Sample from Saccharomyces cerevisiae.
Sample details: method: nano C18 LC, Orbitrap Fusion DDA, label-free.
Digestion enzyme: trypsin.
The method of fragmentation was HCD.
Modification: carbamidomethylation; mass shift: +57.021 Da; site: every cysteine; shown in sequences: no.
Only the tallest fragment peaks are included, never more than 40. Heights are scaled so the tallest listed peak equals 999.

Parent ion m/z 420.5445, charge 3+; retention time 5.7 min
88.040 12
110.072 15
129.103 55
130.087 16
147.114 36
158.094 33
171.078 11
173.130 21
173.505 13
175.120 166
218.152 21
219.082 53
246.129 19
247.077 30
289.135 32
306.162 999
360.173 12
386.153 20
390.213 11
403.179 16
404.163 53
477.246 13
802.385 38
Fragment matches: [(175.12, "y1+"), (390.21, "y3+"), (477.25, "y4+"), (802.39, "y7+"), (158.09, "y1-NH3+")]
Proposed sequence: NSQKPNNSQSR
Match confidence: 0.90
Close rivals: none
Modifications: none
Chemical formula: C48H82N20O20
Calculated mass: 1258.6014 Da
Mass error: +8.1 ppm
Intensity explained: 15%
Bond coverage: 4 of 10
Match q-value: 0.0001
Observed mass: 1258.612 Da
Order taken from the database: N1-K4, P5-N7, Q9-S10